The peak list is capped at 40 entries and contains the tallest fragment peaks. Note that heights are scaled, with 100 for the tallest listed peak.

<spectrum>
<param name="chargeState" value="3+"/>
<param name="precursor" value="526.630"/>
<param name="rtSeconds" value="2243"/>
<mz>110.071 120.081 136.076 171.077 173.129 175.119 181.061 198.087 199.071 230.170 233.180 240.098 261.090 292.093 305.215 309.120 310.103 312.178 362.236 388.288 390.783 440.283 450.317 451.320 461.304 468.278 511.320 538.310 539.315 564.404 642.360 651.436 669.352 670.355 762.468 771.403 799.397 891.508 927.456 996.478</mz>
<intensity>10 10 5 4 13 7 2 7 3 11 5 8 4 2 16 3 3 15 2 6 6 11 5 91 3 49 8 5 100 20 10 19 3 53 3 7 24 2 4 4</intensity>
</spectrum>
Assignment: [TMTpro]-YAMEQSIK[TMTpro] 0.99
Molecular formula: C58[13C]14H118N12[15N]4O20S | Intensity explained: 76% | Bond coverage: 7 of 7 | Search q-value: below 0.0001 | Source protein: Poly(U)-binding-splicing factor PUF60 (PUF60, Q9UHX1) | Residues: 73-80 | Precursor neutral mass: 1576.868 Da | Order not fixed by the main ion series: none
Ions assigned: 136.076 = imm Y; 261.090 = internal ME; 305.215 = cleaved tag; 440.283 = a1; 451.320 = y1; 468.278 = b1; 511.320 = a2; 539.315 = b2; 564.404 = y2; 642.360 = a3; 651.436 = y3; 670.355 = b3; 762.468 = y4-NH3; 771.403 = a4; 799.397 = b4; 891.508 = y5-NH3; 927.456 = b5; 996.478 = b6-H2O

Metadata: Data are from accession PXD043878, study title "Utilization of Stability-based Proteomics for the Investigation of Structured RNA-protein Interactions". Source organism: Homo sapiens. LNCaP nuclear lysates treated with RNA ligands; SPROX, TPP or triple helix pulldown; iFASP digestion, TMT 16-plex labelling, offline C18 cleanup; LC-MS/MS on Orbitrap Exploris 480. Experimental condition: strain: LNCaP; material: nuclear lysate. Enzymatic digestion was performed using trypsin. Instrument: Orbitrap Exploris 480, HCD.